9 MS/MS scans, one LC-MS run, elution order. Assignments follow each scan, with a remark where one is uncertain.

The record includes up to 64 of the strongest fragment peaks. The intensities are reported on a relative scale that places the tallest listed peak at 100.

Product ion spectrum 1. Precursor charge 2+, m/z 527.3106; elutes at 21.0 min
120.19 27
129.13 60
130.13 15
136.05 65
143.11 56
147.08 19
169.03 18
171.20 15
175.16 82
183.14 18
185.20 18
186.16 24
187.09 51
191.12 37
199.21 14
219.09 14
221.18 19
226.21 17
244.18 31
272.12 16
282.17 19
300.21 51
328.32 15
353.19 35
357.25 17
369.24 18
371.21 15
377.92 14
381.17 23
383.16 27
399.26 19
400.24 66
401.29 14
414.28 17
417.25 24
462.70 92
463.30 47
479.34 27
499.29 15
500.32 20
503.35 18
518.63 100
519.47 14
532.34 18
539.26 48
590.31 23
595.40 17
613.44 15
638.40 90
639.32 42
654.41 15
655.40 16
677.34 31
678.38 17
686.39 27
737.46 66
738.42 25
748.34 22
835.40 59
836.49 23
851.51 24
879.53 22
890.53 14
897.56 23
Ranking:
- EGLVVRPQR - 0.85
Calculated monoisotopic mass: 1052.6091 Da; Explained intensity: 33%; Order not shown by the fragments: V5-R6, P7-Q8
Labelled peaks: 518.63: precursor-18^2+; 462.70: y8^2+; 175.16: y1; 400.24: y3; 300.21: b3; 187.09: b2; 383.16: y3-17; 381.17: b4-18; 879.53: b8; 399.26: b4; 282.17: b3-18; 169.03: b2-18; 655.40: y5; 272.12: a3; 654.41: b6; 377.92: y6^2+; 401.29: y3 M+1

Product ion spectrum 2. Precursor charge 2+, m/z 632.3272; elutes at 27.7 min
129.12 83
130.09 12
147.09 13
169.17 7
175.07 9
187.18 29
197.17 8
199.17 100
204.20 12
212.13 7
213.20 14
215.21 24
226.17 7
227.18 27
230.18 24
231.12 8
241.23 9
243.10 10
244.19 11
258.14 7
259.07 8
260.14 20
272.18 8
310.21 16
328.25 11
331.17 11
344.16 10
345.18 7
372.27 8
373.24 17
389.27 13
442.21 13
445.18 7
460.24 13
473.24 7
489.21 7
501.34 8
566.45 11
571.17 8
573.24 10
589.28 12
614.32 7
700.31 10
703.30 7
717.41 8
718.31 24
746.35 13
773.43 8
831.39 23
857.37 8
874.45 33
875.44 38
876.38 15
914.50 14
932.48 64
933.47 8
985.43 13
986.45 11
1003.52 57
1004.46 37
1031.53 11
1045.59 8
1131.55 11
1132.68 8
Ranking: no confident match

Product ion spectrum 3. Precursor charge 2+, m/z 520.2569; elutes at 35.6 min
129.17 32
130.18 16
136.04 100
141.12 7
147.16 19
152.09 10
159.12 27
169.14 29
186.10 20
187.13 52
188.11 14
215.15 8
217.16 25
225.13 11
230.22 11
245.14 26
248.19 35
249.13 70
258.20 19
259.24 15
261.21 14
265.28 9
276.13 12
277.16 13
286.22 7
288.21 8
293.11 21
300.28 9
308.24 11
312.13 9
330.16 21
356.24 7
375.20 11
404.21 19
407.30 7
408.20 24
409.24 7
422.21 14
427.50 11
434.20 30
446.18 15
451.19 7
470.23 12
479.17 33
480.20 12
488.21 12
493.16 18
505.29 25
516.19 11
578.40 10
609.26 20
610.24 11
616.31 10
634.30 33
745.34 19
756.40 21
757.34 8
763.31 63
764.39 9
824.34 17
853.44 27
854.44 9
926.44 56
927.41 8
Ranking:
- IYEEAWTK - 0.99
Calculated monoisotopic mass: 1038.5022 Da; Explained intensity: 44%; Order not shown by the fragments: none
Labelled peaks: 136.04: Y immonium; 249.13: a2; 763.31: y6; 926.44: y7; 248.19: y2; 634.30: y5; 129.17: y1-18; 434.20: y3; 159.12: W immonium; 505.29: y4; 147.16: y1; 745.34: y6-18; 277.16: b2; 488.21: y4-17; 616.31: y5-18; 764.39: y6 M+1; 927.41: y7 M+1

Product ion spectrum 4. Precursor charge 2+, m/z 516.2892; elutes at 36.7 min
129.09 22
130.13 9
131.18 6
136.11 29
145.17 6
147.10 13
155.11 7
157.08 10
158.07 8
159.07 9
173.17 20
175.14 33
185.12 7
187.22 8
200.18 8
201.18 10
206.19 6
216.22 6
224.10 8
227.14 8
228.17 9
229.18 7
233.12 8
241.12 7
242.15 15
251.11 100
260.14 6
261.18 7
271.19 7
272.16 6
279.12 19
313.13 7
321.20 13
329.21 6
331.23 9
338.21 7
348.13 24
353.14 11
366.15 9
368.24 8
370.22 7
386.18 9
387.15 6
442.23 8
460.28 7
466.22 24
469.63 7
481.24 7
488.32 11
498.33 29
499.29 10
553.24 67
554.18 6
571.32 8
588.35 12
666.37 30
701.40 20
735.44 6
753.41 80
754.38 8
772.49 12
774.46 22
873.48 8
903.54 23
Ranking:
- KEQVSEAIK - 0.90
Calculated monoisotopic mass: 1030.5659 Da; Explained intensity: 18%; Order not shown by the fragments: V4-S5
Labelled peaks: 903.54: y8; 129.09: y1-18; 774.46: y7; 701.40: b6; 242.15: y2-18; 147.10: y1; 772.49: b7; 386.18: b3; 331.23: y3; 368.24: b3-18; 241.12: b2-17; 460.28: y4; 260.14: y2

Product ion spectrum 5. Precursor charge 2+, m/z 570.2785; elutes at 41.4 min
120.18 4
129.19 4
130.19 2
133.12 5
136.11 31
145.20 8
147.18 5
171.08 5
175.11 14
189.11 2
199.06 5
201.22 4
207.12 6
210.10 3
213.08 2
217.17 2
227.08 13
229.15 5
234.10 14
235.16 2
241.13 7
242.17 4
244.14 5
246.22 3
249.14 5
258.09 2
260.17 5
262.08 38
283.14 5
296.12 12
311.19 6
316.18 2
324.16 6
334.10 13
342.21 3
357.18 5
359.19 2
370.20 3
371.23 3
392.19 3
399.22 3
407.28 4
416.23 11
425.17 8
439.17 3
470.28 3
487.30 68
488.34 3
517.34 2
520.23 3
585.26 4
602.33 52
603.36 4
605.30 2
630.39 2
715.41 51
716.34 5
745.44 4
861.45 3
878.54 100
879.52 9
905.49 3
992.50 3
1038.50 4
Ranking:
- ESPKC[Carbamidomethyl]LYSR - 0.45
Labelled peaks: 878.54: b7; 602.33: b5; 715.41: b6; 262.08: y2; 136.11: Y immonium; 175.11: y1; 296.12: b3-18; 879.52: b7 M+1; 199.06: b2-18; 244.14: y2-18; 716.34: b6 M+1; 585.26: b5-17; 407.28: y3-18; 603.36: b5 M+1; 905.49: y7-18; 520.23: y4-18; 992.50: y8-18; 861.45: b7-17; 189.11: a2; 217.17: b2

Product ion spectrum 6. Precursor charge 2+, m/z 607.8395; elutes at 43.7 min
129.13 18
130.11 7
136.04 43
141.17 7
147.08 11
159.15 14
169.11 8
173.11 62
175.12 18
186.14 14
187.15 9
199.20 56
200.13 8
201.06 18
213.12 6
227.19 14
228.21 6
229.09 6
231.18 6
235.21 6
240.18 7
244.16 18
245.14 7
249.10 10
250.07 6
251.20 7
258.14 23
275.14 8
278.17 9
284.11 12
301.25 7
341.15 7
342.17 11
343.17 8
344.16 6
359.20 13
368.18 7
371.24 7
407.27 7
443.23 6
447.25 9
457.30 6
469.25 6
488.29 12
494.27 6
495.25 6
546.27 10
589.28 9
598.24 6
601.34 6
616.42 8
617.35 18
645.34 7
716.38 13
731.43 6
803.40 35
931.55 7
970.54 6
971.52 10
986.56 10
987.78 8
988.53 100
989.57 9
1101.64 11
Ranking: unassigned

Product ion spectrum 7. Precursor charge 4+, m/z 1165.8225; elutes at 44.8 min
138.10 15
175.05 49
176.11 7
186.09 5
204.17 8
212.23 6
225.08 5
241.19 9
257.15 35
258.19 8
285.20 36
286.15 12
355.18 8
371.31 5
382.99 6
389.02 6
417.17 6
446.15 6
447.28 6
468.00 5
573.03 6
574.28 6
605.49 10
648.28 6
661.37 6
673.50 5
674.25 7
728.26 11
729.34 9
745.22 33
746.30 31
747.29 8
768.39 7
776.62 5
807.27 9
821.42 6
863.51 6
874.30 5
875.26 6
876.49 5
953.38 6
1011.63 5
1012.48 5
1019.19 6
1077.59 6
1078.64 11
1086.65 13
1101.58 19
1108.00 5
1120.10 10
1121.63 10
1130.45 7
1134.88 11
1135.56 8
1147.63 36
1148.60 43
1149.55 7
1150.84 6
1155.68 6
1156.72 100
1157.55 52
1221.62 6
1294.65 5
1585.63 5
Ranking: not identified

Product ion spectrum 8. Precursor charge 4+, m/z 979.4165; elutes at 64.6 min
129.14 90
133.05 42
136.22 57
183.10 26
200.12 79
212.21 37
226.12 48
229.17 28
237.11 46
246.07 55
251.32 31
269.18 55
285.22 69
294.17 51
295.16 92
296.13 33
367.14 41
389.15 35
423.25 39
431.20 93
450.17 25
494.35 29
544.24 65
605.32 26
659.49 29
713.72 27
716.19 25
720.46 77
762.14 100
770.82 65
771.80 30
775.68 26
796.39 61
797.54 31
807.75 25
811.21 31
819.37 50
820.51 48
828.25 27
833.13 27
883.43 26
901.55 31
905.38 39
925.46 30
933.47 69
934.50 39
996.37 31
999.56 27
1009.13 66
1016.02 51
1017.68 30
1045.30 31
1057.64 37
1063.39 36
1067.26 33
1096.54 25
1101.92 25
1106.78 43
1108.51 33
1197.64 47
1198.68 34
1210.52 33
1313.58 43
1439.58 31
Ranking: unassigned

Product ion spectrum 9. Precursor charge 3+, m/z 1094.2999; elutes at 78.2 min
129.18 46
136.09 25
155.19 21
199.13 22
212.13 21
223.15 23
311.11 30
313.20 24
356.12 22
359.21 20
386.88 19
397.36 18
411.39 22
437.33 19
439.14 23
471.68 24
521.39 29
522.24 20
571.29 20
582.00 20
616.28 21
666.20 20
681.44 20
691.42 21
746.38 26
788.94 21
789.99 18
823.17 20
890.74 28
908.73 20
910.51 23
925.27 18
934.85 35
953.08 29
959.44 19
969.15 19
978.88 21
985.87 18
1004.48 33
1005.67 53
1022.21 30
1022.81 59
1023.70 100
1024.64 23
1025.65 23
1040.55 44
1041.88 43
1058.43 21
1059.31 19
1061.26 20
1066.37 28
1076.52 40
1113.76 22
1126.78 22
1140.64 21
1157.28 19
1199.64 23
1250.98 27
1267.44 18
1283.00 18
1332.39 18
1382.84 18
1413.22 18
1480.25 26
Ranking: no reliable match

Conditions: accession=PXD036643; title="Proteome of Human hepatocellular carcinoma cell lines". Biological source: Homo sapiens. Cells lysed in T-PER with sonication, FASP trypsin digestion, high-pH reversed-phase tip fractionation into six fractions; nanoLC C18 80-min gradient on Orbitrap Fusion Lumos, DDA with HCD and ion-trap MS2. Sample conditions: run type: fraction series; strain: HCCLM3; material: cultured cells; health: hepatocellular carcinoma; medium: DMEM with 10% fetal bovine serum; extract: whole-cell lysate tryptic peptides, high-pH reversed-phase fractionated; fraction: 3. Protease used: trypsin. The method of fragmentation was HCD. Expect fragment mass errors of up to 0.5 m/z.